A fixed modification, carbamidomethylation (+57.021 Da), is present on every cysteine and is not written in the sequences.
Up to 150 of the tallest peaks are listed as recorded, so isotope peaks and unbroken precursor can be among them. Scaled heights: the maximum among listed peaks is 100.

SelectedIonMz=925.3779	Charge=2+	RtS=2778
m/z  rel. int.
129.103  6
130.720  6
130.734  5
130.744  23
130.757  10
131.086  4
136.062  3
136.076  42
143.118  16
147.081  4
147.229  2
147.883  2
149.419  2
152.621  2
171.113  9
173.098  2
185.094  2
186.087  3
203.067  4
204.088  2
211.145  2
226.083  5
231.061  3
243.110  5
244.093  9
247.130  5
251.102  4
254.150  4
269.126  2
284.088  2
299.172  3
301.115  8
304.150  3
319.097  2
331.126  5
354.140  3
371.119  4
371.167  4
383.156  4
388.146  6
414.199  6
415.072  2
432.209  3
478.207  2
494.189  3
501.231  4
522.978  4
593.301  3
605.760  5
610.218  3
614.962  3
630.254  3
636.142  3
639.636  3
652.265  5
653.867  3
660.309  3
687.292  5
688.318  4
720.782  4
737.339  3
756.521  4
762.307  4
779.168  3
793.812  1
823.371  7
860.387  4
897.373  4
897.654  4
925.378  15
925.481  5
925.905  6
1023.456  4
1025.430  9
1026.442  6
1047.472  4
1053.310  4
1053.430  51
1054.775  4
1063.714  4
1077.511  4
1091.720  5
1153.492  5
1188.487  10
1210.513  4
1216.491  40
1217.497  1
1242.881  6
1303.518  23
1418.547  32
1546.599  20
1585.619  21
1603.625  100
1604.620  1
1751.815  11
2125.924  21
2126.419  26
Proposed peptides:
  DDYPRDYQYSDQGID [0.99]
Formula: C79H108N20O32
Monoisotopic mass: 1848.7439 Da
Mass error: -1.4 ppm
Intensity explained: 61%
Source protein: Calponin-3 (CNN3, Q15417)
Protein positions: 314-328
Taxon: Homo sapiens
Observed mass: 1848.741 Da
Labelled peaks:
mz,ion
1603.625,b(13)
1053.430,b(8)
136.076,imm. Y
1216.491,b(9)
1418.547,b(11)
1303.518,b(10)
1585.619,b(13)-H2O
1546.599,b(12)
143.118,internal GI-CO
925.378,prec²⁺
244.093,internal DQ
171.113,internal GI
1025.430,a(8)
301.115,internal DQG
823.371,internal PRDYQY
1026.442,a(8) iso1
388.146,internal SDQG
414.199,y(4)-H2O
247.130,y(2)
331.126,internal SDQ
652.265,b(10)²⁺
203.067,a(2)
762.307,b(6)
251.102,internal YS
231.061,b(2)
494.189,internal QYSD
186.087,internal QG
630.254,b(5)-NH3
660.309,internal PRDYQ
299.172,internal QGI
432.209,y(4)
304.150,y(3)
1604.620,b(13) iso1
1217.497,b(9) iso1
793.812,b(13)-NH3²⁺

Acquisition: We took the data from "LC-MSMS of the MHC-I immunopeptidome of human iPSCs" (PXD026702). The analysed material came from Homo sapiens. Sample conditions: strain: Fibro-iPSC; material: cells; treatment: untreated; extract: MHC class I immunoprecipitation (W6/32). Peptides analyzed as is, no protease digest. Spectrometer: Q Exactive HF.